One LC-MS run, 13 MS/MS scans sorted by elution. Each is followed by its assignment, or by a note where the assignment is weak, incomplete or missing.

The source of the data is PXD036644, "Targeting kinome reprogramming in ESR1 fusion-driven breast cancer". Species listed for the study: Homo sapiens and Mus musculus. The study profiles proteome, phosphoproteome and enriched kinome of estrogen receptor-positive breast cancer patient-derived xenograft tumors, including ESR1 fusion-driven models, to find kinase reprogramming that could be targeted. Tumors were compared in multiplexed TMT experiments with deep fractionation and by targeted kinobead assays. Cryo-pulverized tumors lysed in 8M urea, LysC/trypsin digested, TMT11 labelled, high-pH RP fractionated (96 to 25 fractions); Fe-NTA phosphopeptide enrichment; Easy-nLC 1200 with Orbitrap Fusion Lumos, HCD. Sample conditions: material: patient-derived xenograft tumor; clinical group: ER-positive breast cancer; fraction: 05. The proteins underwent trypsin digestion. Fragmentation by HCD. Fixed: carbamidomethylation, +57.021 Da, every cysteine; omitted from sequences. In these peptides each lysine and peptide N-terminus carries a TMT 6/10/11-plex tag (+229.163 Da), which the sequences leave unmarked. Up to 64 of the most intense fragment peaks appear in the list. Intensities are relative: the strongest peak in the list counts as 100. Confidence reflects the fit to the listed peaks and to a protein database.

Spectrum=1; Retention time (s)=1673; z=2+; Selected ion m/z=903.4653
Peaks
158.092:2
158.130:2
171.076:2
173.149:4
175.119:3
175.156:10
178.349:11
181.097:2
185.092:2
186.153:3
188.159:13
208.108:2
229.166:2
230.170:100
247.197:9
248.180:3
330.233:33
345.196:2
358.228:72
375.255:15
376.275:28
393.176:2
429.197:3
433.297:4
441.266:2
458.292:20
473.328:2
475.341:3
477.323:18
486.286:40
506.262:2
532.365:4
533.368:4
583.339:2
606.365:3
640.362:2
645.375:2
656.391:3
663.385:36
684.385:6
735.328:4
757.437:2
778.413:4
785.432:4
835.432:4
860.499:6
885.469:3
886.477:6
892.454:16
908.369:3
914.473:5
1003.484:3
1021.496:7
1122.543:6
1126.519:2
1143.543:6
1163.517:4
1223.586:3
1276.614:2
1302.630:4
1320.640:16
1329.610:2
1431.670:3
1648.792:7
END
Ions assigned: 376.275 y1 | 477.323 y2 | 606.365 y3 | 663.385 y4 | 778.413 y5 | 835.432 y6 | 892.454 y7 | 1021.496 y8 | 1122.543 y9 | 1223.586 y10 | 1320.640 y11 | 358.228 b1 | 486.286 b2 | 583.339 b3 | 684.385 b4 | 785.432 b5 | 914.473 b6 | 1143.543 b9 | 1329.610 b11 | 645.375 y4-H2O | 1003.484 y8-H2O | 1302.630 y11-H2O | 1431.670 y12-NH3 | 1126.519 b9-NH3 | 330.233 a1 | 458.292 a2 | 656.391 a4 | 757.437 a5 | 886.477 a6 | 429.197 int PTTE | 230.170 cleaved tag
Top candidate: QQPTTEGGDGETK
Certainty: almost certain, 99%
PTMs: only the fixed ones | Elemental formula: C69[13C]8H126N18[15N]2O29

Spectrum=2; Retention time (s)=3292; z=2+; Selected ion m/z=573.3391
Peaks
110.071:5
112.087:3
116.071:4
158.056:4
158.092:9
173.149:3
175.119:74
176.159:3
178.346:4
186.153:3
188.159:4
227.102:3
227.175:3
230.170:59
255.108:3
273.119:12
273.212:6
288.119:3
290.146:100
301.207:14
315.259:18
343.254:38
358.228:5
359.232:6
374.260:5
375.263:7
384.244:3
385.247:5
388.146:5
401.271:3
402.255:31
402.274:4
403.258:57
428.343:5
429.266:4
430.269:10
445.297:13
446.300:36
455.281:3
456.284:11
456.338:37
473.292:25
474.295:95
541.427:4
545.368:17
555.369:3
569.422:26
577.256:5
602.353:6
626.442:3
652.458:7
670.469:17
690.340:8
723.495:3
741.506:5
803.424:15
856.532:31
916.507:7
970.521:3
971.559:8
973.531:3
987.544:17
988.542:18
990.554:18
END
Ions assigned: 175.119 y1 | 290.146 y2 | 577.256 y5 | 690.340 y6 | 803.424 y7 | 343.254 b1 | 456.338 b2 | 569.422 b3 | 670.469 b4 | 741.506 b5 | 856.532 b6 | 971.559 b7 | 158.092 y1-NH3 | 273.119 y2-NH3 | 388.146 y3-NH3 | 652.458 b4-H2O | 723.495 b5-H2O | 315.259 a1 | 428.343 a2 | 541.427 a3 | 227.175 int LL | 288.119 int TAD | 112.087 imm(R-NH3) | 230.170 cleaved tag
Top candidate: LLLTADDR
Certainty: almost certain, 99%
PTMs: only the fixed ones | Elemental formula: C47[13C]4H89N12[15N]O16

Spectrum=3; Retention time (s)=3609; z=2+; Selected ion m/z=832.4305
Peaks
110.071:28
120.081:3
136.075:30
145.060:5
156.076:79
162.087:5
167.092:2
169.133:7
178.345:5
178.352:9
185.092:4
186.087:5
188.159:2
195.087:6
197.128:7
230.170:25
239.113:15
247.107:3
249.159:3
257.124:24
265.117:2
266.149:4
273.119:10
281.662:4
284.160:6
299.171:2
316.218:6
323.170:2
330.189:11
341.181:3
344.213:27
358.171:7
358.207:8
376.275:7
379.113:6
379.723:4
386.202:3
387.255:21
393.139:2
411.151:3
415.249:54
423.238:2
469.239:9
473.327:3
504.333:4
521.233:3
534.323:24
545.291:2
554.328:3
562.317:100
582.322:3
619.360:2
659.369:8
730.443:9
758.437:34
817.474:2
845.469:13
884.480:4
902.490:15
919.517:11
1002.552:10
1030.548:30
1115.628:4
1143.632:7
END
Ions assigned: 156.076 y1 | 257.124 y2 | 358.171 y3 | 521.233 y4 | 344.213 b1 | 415.249 b2 | 562.317 b3 | 659.369 b4 | 758.437 b5 | 845.469 b6 | 902.490 b7 | 1030.548 b8 | 1143.632 b9 | 239.113 y2-H2O | 545.291 b3-NH3 | 884.480 b7-H2O | 316.218 a1 | 387.255 a2 | 534.323 a3 | 730.443 a5 | 817.474 a6 | 1002.552 a8 | 145.060 int SG | 169.133 int PV-CO | 186.087 int GQ | 197.128 int PV | 247.107 int YT-H2O | 265.117 int YT | 266.149 int PVS-H2O | 273.119 int SGQ | 284.160 int PVS | 299.171 int GQL | 341.181 int PVSG | 386.202 int SGQL | 469.239 int PVSGQ | 582.322 int PVSGQL | 110.071 imm(H) | 120.081 imm(F) | 136.075 imm(Y) | 230.170 cleaved tag
Top candidate: NAFPVSGQLYTTH
Certainty: almost certain, 99%
PTMs: only the fixed ones | Elemental formula: C73[13C]4H115N18[15N]O22

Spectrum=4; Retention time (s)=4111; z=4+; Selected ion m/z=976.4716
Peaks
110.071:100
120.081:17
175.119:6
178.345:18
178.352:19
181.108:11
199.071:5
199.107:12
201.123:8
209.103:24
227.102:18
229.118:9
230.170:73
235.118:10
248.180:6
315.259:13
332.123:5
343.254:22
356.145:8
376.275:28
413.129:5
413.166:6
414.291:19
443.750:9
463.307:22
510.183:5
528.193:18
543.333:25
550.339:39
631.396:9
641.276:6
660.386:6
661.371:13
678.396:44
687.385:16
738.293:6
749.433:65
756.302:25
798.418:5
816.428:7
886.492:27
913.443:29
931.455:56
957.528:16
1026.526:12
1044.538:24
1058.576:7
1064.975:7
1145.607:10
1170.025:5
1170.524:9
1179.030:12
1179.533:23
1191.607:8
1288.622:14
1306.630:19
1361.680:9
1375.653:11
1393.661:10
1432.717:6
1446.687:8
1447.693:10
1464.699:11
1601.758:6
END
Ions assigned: 376.275 y1 | 463.307 y2 | 550.339 y3 | 678.396 y4 | 749.433 y5 | 886.492 y6 | 443.750 y6^2+ | 957.528 y7 | 1058.576 y8 | 1145.607 y9 | 1361.680 y11 | 1432.717 y12 | 343.254 b1 | 414.291 b2 | 543.333 b3 | 1179.533 b19^2+ | 660.386 y4-H2O | 661.371 y4-NH3 | 1170.524 b19-H2O^2+ | 315.259 a1 | 181.108 int AH-CO | 201.123 int DL-CO | 209.103 int AH | 229.118 int DL | 110.071 imm(H) | 120.081 imm(F) | 230.170 cleaved tag
Top candidate: LAEEEDLFDSAHP(ox)EEGDLDLASESTAHAQSSK
Certainty: less likely, 25%
Alternatives: LAEEEDLFDSAH(ox)PEEGDLDLASESTAHAQSSK (less likely, 10%); something else (more likely than not, 65%)

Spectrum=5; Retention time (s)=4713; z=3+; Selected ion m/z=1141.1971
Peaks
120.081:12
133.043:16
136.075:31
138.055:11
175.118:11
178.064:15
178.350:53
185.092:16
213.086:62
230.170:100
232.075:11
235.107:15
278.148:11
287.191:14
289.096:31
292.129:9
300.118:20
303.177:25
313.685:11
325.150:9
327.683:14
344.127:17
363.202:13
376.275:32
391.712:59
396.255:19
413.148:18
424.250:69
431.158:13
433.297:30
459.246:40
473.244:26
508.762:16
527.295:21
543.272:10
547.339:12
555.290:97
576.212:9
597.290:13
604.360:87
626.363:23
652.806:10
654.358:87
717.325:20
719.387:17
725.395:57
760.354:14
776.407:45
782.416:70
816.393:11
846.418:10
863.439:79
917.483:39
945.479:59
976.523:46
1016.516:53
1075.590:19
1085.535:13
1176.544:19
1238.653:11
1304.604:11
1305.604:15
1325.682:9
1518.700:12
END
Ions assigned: 376.275 y1 | 433.297 y2 | 547.339 y3 | 604.360 y4 | 719.387 y5 | 776.407 y6 | 863.439 y7 | 976.523 y8 | 1075.590 y9 | 1238.653 y10 | 1325.682 y11 | 287.191 b1 | 424.250 b2 | 555.290 b3 | 278.148 b3^2+ | 654.358 b4 | 327.683 b4^2+ | 725.395 b5 | 363.202 b5^2+ | 782.416 b6 | 391.712 b6^2+ | 945.479 b7 | 473.244 b7^2+ | 1016.516 b8 | 508.762 b8^2+ | 1176.544 b9 | 1304.604 b10 | 652.806 b10^2+ | 1518.700 b12 | 846.418 y7-NH3 | 396.255 a2 | 527.295 a3 | 626.363 a4 | 917.483 a7 | 185.092 int SP | 213.086 int PD | 232.075 int AC | 235.107 int YA | 289.096 int CQ | 292.129 int AGY | 300.118 int SPD | 344.127 int PDM | 431.158 int SPDM | 120.081 imm(F) | 133.043 imm(C(cam)) | 136.075 imm(Y) | 230.170 cleaved tag | 1305.604 b10 isotope
Top candidate: GHMVAGYACQVDFSPDMSYVISGDGNGK with an M+1 precursor
Certainty: more likely than not, 75%
Alternatives: GHMVAGYACQ(deam)VDFSPDMSYVISGDGNGK (less likely, 10%)

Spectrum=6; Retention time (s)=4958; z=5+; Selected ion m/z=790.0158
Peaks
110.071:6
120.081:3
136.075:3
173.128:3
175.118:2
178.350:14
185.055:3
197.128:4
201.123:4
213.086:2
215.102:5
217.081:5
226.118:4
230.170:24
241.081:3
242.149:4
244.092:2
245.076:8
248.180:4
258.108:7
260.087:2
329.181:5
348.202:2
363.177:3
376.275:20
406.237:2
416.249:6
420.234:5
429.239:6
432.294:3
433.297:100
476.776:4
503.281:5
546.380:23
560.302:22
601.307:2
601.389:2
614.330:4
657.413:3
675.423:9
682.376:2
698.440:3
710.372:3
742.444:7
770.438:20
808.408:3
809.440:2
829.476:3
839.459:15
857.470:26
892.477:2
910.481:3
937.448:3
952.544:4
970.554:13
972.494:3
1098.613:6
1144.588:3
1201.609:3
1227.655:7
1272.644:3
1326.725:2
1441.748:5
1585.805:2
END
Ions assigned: 376.275 y1 | 433.297 y2 | 546.380 y3 | 675.423 y4 | 416.249 b1 | 503.281 b2 | 560.302 b3 | 770.438 b5 | 857.470 b6 | 970.554 b7 | 1098.613 b8 | 1227.655 b9 | 1326.725 b10 | 1441.748 b11 | 972.494 b24^3+ | 657.413 y4-H2O | 839.459 b6-H2O | 952.544 b7-H2O | 742.444 a5 | 829.476 a6 | 173.128 int LS-CO | 201.123 int LS | 215.102 int VD | 217.081 int DE-CO | 242.149 int LQ | 245.076 int DE | 258.108 int QE | 329.181 int SLQ | 348.202 int HPL | 363.177 int QHP | 110.071 imm(H) | 136.075 imm(Y) | 230.170 cleaved tag
Top candidate: WSGPLSLQEVDEQP(ox)QHPLHVTYAGAAVDELGK
Certainty: less likely, 10%
Alternatives: WSGPLSLQEVDEQPQHP(ox)LHVTYAGAAVDELGK (less likely, 10%); WSGPLSLQEVDEQPQHPLH(ox)VTYAGAAVDELGK (less likely, 5%); WSGPLSLQEVDEQPQH(ox)PLHVTYAGAAVDELGK (less likely, 5%); something else (more likely than not, 70%)

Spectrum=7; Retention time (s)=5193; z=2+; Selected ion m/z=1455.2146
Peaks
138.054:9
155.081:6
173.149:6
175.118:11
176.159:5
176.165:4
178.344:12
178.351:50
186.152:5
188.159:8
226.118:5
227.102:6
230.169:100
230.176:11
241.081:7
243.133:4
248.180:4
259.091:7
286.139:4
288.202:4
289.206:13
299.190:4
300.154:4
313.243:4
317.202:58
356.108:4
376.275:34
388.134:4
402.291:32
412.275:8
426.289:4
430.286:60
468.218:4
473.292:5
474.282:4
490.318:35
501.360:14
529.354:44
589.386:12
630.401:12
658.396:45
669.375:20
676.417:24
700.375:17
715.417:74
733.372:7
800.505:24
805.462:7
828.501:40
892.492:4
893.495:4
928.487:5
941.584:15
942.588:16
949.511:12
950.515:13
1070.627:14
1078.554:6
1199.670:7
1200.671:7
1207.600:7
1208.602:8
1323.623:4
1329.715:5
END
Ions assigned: 376.275 y1 | 490.318 y2 | 589.386 y3 | 676.417 y4 | 805.462 y5 | 892.492 y6 | 949.511 y7 | 1078.554 y8 | 1207.600 y9 | 317.202 b1 | 430.286 b2 | 529.354 b3 | 658.396 b4 | 715.417 b5 | 828.501 b6 | 941.584 b7 | 1070.627 b8 | 1199.670 b9 | 473.292 y2-NH3 | 412.275 b2-H2O | 289.206 a1 | 402.291 a2 | 501.360 a3 | 630.401 a4 | 800.505 a6 | 241.081 int EE-H2O | 243.133 int IE | 259.091 int EE | 286.139 int VEG | 300.154 int EGI | 388.134 int EEE | 230.169 cleaved tag | 893.495 y6 isotope | 942.588 b7 isotope | 950.515 y7 isotope | 1200.671 b9 isotope | 1208.602 y9 isotope
Top candidate: SIVEGIIEEEEEDEEGSESVNK with an M+1 precursor
Certainty: almost certain, 99%
PTMs: only the fixed ones | Elemental formula: C116[13C]8H200N26[15N]2O51 | From protein: Protein phosphatase methylesterase 1 (Ppme1, Q8BVQ5)

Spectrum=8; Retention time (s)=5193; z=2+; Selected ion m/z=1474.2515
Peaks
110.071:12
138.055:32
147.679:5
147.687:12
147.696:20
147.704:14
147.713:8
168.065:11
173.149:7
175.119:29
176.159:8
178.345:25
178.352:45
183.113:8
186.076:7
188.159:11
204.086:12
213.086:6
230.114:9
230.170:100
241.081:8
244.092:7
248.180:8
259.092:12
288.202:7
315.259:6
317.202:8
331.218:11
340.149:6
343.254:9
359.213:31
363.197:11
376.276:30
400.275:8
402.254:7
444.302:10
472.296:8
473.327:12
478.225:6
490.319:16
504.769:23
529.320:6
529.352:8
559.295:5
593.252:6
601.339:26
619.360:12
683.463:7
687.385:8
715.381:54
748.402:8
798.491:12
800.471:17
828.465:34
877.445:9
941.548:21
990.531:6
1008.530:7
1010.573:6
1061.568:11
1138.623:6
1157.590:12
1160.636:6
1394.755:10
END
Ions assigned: 376.276 y1 | 490.319 y2 | 619.360 y3 | 748.402 y4 | 877.445 y5 | 990.531 y6 | 1061.568 y7 | 1160.636 y8 | 359.213 b1 | 472.296 b2 | 601.339 b3 | 715.381 b4 | 828.465 b5 | 941.548 b6 | 1010.573 b7-H2O | 1138.623 b8-H2O | 331.218 a1 | 444.302 a2 | 687.385 a4 | 800.471 a5 | 230.170 cleaved tag
Top candidate: ELENLLSQEEEENVALEEENK with an M+1 precursor
Certainty: highly likely, 95%
PTMs: only the fixed ones | Elemental formula: C119[13C]8H206N28[15N]2O49 | From protein: Golgb1 protein (Golgb1, B2RWW2)

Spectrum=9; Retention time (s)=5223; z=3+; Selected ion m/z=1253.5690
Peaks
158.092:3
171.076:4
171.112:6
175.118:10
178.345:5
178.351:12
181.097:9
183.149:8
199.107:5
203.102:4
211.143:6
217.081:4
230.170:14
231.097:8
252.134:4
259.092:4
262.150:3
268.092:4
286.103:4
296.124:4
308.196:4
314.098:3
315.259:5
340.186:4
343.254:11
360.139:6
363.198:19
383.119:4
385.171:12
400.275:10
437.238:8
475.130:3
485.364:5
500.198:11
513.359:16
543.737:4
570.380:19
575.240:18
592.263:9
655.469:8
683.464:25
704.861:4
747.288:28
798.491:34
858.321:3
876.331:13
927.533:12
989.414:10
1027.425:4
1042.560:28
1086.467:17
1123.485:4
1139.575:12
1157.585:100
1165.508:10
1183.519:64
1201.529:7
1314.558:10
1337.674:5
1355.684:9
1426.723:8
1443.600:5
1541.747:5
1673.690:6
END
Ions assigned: 175.118 y1 | 262.150 y2 | 363.198 y3 | 575.240 y5 | 747.288 y7 | 876.331 y8 | 989.414 y9 | 1086.467 y10 | 543.737 y10^2+ | 1183.519 y11 | 592.263 y11^2+ | 1314.558 y12 | 1443.600 y13 | 1673.690 y15 | 343.254 b1 | 400.275 b2 | 513.359 b3 | 570.380 b4 | 683.464 b5 | 798.491 b6 | 927.533 b7 | 1042.560 b8 | 1157.585 b9 | 1355.684 b11 | 1426.723 b12 | 1541.747 b13 | 158.092 y1-NH3 | 858.321 y8-H2O | 1165.508 y11-H2O | 1139.575 b9-H2O | 1337.674 b11-H2O | 315.259 a1 | 485.364 a3 | 655.469 a5 | 171.112 int GL | 181.097 int PT-H2O | 183.149 int PL-CO | 199.107 int PT | 203.102 int TE-CO | 211.143 int PL | 217.081 int DT | 231.097 int TE | 259.092 int EE | 268.092 int D(-h2o)TS-H2O | 286.103 int D(-h2o)TS | 308.196 int PPL | 314.098 int DD(-h2o)T | 340.186 int PLE | 360.139 int TEE | 385.171 int DPTA | 437.238 int PPLE | 475.130 int DEDD | 500.198 int PTADD | 230.170 cleaved tag
Top candidate: LGLGIDEDDPTADDTSAAVTEEMPPLEGDDD(-h2o)TSR
Certainty: about even, 45%
Alternatives: LGLGIDEDDPTADDTSAAVTEEMPPLEGDD(-h2o)DTSR (about even, 45%)
From protein: Heat shock protein HSP 90-alpha (HSP90AA1, P07900)

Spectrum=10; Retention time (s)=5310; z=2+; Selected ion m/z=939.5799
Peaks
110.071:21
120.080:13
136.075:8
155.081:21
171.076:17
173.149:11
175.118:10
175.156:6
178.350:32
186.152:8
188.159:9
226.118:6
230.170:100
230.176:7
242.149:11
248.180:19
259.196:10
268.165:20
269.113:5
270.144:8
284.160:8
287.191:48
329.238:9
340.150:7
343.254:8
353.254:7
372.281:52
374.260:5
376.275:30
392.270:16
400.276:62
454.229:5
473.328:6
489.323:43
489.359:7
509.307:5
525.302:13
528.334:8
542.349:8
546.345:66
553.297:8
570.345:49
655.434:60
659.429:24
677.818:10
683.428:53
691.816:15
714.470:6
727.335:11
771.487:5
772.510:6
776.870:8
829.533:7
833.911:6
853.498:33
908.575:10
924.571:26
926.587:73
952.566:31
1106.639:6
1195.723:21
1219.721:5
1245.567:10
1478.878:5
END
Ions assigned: 376.275 y1 | 489.323 y2 | 546.345 y3 | 659.429 y4 | 772.510 y5 | 829.533 y6 | 926.587 y7 | 1195.723 y10 | 1478.878 y13 | 287.191 b1 | 400.276 b2 | 570.345 b4 | 683.428 b5 | 853.498 b7 | 952.566 b8 | 1106.639 b10 | 1219.721 b11 | 528.334 y3-H2O | 259.196 a1 | 372.281 a2 | 542.349 a4 | 655.434 a5 | 924.571 a8 | 155.081 int PG | 171.076 int P(ox)G | 268.165 int PGL | 270.144 int P(ox)GV | 284.160 int LP(ox)G | 454.229 int P(ox)GLP(ox)G | 553.297 int P(ox)GLP(ox)GV | 230.170 cleaved tag
Top candidate: GLP(ox)GLP(ox)GVPGLLGP(ox)K
Certainty: more likely than not, 75%
Alternatives: something else (less likely, 25%)

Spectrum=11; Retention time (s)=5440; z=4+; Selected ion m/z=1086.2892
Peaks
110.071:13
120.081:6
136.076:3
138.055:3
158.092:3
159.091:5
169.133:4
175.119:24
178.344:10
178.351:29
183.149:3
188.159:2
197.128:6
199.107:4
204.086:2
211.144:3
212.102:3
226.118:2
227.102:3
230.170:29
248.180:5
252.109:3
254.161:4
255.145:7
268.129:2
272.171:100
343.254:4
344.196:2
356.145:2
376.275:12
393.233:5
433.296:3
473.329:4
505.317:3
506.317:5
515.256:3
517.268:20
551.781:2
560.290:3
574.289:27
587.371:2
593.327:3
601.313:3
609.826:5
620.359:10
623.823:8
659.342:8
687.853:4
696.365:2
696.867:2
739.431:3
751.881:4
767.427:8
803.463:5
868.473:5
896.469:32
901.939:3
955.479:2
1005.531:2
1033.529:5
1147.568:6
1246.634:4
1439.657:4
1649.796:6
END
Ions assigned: 175.119 y1 | 272.171 y2 | 515.256 y4 | 393.233 b1 | 506.317 b2 | 620.359 b3 | 767.427 b4 | 896.469 b5 | 1033.529 b6 | 517.268 b6^2+ | 1147.568 b7 | 574.289 b7^2+ | 1246.634 b8 | 623.823 b8^2+ | 659.342 b9^2+ | 687.853 b10^2+ | 751.881 b11^2+ | 901.939 b13^2+ | 158.092 y1-NH3 | 254.161 y2-H2O | 255.145 y2-NH3 | 739.431 a4 | 868.473 a5 | 1005.531 a6 | 169.133 int PV-CO | 183.149 int PL-CO | 197.128 int PV | 199.107 int PE-CO | 211.144 int PL | 212.102 int NP | 226.118 int QP | 227.102 int PE | 252.109 int HN | 344.196 int PVF | 356.145 int PEE | 110.071 imm(H) | 120.081 imm(F) | 136.076 imm(Y) | 159.091 imm(W) | 230.170 cleaved tag
Top candidate: YINFEHNVAGQWNPVFM(ox)QPLPEEEIVIRDDQDPR with an M+1 precursor
Certainty: about even, 50%
Alternatives: YINFEHNVAGQWNP(ox)VFMQPLPEEEIVIRDDQDPR with an M+1 precursor (less likely, 10%); YINFEHNVAGQWNPVFMQP(ox)LPEEEIVIRDDQDPR with an M+1 precursor (less likely, 10%); YINFEHNVAGQWNPVFMQPLP(ox)EEEIVIRDDQDPR with an M+1 precursor (less likely, 10%); something else (less likely, 20%)

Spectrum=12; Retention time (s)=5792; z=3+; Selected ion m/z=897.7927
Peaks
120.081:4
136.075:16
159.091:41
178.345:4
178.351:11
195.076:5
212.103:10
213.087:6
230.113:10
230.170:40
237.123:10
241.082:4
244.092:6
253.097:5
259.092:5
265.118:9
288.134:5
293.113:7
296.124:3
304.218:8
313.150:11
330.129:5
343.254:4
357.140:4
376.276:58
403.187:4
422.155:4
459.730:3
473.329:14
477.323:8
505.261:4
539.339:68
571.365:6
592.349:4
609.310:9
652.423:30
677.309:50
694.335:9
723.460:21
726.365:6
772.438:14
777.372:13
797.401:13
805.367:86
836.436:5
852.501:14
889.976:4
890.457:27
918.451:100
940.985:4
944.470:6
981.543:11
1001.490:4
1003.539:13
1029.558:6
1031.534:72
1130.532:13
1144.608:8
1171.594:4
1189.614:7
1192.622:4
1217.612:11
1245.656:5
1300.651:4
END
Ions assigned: 376.276 y1 | 539.339 y2 | 652.423 y3 | 723.460 y4 | 852.501 y5 | 981.543 y6 | 1144.608 y7 | 1245.656 y8 | 505.261 b2 | 677.309 b4 | 805.367 b5 | 918.451 b6 | 1031.534 b7 | 1217.612 b8 | 1300.651 b9-H2O | 777.372 a5 | 890.457 a6 | 1003.539 a7 | 1189.614 a8 | 212.103 int TQ-H2O | 230.113 int TQ | 237.123 int TY-CO | 241.082 int EE-H2O | 244.092 int DQ | 259.092 int EE | 265.118 int TY | 288.134 int WT | 293.113 int YE | 330.129 int EEA | 422.155 int YEE | 136.075 imm(Y) | 159.091 imm(W) | 230.170 cleaved tag
Top candidate: GW(diox)GDQLIWTQTYEEALYK
Certainty: highly likely, 90%
PTMs: dioxidation on W2 | Elemental formula: C119[13C]8H185N25[15N]2O37 | From protein: Anterior gradient protein 2 homolog (AGR2, O95994)

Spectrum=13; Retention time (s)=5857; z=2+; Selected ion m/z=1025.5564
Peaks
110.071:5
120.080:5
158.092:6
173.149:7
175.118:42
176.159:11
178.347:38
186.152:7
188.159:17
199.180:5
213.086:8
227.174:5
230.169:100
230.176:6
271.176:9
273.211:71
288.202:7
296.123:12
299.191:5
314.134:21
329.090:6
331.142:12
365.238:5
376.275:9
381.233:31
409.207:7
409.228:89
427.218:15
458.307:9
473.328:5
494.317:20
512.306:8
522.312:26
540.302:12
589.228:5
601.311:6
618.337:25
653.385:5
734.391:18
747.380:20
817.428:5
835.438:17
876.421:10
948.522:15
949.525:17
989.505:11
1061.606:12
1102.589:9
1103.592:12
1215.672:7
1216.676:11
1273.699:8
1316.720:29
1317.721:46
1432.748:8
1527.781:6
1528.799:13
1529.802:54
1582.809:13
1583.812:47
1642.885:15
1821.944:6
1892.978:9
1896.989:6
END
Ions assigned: no ion series assigned
Top candidate: unknown